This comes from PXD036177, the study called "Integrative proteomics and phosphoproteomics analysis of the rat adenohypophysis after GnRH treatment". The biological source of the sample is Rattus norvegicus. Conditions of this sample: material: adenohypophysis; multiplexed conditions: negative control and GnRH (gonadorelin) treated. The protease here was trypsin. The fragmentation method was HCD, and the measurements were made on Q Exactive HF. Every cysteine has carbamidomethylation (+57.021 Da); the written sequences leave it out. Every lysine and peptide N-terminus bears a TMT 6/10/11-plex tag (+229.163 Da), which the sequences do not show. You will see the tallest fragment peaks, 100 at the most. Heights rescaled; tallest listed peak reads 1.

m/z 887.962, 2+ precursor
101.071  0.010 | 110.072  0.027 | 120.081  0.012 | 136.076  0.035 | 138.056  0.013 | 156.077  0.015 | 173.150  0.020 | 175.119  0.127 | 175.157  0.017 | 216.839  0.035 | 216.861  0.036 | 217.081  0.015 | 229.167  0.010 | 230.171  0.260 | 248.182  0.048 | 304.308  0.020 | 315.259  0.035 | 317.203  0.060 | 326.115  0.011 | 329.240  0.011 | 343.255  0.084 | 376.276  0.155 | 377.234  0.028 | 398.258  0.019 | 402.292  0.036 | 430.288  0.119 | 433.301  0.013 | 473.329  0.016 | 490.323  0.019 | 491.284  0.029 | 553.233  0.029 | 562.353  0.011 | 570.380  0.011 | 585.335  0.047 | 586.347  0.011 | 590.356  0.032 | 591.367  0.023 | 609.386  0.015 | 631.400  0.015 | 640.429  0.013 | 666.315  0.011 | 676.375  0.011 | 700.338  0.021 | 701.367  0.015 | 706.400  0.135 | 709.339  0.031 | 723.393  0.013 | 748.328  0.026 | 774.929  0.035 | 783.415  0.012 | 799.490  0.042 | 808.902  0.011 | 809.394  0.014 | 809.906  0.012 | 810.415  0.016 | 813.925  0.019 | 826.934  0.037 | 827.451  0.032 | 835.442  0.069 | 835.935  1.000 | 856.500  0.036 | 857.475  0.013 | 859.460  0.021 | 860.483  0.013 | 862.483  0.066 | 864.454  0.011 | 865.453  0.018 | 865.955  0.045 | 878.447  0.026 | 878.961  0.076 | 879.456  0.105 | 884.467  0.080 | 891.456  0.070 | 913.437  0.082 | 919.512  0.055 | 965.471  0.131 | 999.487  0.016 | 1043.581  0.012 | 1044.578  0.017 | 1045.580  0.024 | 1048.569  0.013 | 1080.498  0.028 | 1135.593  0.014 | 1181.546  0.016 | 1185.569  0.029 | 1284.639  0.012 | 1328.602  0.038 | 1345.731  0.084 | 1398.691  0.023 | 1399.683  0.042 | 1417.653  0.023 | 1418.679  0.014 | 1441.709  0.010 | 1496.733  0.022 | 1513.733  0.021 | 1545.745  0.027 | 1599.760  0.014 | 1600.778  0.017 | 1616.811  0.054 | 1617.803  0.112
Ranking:
1. FNVWDTAGQEK with a sodium ion in place of a proton (+21.982 Da); the site is not settled 40%
Measured neutral mass: 1773.909 Da
Marked peaks:
immonium Q: 101.071
immonium F: 120.081
tag ion: 230.171
y1: 376.276
b1: 377.234
b2: 491.284
a3: 562.353
b3: 590.356
y5: 783.415
p-H2O(2+): 878.961
p-NH3(2+): 879.456
y6: 884.467
b5: 891.456
y7: 999.487
y8: 1185.569
y9: 1284.639
y10: 1398.691